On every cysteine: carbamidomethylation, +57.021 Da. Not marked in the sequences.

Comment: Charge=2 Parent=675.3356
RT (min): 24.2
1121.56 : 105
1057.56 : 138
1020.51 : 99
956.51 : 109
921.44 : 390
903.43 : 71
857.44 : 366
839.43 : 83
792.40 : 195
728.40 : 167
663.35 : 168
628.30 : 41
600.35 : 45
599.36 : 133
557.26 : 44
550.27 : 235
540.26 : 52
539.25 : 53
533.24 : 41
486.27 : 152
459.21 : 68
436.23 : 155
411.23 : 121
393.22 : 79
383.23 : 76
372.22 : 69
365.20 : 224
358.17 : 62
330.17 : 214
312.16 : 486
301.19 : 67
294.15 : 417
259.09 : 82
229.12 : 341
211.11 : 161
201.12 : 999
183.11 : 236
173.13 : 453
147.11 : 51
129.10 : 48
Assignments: y(1)+ +K (147.11) | y(2)+ +M(+15.99) (294.15) | y(4)+ +AA (436.23) | y(5)+ +N (550.27) | y(6)+ +I (663.35) | y(7)+ +E (792.40) | y(8)+ +E (921.44) | y(9)+ +V (1020.51) | y(10)+ +T (1121.56) | b(2)+ +EV (229.12) | b(3)+ +T (330.17) | y(1)-H2O+ (129.10) | y(3)-CH4SO+ (301.19) | y(4)-CH4SO+ (372.22) | y(5)-CH4SO+ (486.27) | y(5)-NH3+ (533.24) | y(6)-CH4SO+ (599.36) | y(7)-CH4SO+ (728.40) | y(8)-CH4SO+ (857.44) | y(8)-H2O+ (903.43) | y(9)-CH4SO+ (956.51) | y(10)-CH4SO+ (1057.56) | b(2)-H2O+ (211.11) | b(3)-H2O+ (312.16) | b(4)-H2O+ (411.23) | a(2)+ (201.12) | internal EE (259.09) | internal VEE (358.17) | internal TVEE (459.21)
Top candidate: EVTVEEINAAM(+15.99)K
ID confidence: very high
Molecular formula: C56H96N14O22S; Precursor error: +1.6 ppm; Explained intensity: 80%; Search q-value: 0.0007; Source protein: Glyceraldehyde-3-phosphate dehydrogenase (gap, D5RAR0); Residues: 252-263; Organism: Fusobacterium nucleatum; Precursor neutral mass: 1348.657 Da

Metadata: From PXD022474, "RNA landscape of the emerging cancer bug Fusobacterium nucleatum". The specimen is from Fusobacterium nucleatum subsp. nucleatum ATCC 23726. Peptides were produced with trypsin as the protease. Fragmentation was carried out by HCD, with Orbitrap Fusion as the instrument.